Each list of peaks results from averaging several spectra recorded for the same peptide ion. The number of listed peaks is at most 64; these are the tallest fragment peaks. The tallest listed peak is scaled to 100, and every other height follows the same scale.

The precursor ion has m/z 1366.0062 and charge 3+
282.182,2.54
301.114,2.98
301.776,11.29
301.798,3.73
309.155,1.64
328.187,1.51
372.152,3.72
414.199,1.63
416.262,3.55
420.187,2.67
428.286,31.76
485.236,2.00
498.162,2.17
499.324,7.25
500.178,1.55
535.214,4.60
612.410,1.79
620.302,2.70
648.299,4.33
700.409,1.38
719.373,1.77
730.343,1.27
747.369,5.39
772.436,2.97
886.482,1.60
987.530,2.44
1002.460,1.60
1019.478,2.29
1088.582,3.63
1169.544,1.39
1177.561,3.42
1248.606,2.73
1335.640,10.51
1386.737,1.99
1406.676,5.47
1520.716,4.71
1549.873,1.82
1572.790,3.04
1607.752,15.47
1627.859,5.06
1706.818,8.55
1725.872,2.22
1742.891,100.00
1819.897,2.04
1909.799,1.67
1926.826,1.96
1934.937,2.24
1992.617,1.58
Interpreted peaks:
700.41 → y(6)
1386.74 → y(13)
1572.79 → y(15)
1742.89 → y(17)
1177.56 → b(23)++
1725.87 → y(17)-NH3
328.19 → int EVV
Proposed sequence: E(-18.01)TTPTTVN(+0.98)GGTVHFKGEVVNAAC(+57.02)AVDAGSVDQTVQLGQVR
Estimated probability: 40%
Also possible: E(-18.01)TTPTTVNGGTVHFKGEVVN(+0.98)AAC(+57.02)AVDAGSVDQTVQLGQVR (confidence 20%)
Same sequence; the site is what is uncertain.

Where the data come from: The sample was taken from Escherichia coli. Fragmented using HCD.